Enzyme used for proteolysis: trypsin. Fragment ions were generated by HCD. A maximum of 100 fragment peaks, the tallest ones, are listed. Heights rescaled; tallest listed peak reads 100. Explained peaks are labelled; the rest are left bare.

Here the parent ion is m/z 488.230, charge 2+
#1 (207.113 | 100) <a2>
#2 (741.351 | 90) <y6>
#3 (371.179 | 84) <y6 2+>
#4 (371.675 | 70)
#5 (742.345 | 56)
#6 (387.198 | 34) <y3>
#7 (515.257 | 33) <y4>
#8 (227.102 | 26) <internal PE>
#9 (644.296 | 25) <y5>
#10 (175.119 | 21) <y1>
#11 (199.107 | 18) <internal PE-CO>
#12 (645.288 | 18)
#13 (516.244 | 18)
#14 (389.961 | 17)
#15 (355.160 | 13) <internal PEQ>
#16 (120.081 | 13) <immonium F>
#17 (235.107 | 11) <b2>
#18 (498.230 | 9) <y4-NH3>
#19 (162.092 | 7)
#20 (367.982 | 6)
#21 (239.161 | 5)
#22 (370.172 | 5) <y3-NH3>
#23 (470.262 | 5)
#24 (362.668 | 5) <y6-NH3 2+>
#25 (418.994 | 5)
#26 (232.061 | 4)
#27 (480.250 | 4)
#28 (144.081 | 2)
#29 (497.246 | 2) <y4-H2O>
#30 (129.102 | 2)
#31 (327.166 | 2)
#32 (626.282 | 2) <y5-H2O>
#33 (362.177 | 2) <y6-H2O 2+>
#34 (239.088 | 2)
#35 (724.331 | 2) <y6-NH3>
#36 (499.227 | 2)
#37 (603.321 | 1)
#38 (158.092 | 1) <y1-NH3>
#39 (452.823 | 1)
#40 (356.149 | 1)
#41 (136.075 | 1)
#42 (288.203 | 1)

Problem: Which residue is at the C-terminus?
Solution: R = arginine.

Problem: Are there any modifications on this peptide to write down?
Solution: Negative.

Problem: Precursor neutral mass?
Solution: It is 974.445 Da, since (m/z − 1.00728) × 2 gives that value.

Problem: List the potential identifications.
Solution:
#1 SFPEQPDR (99%)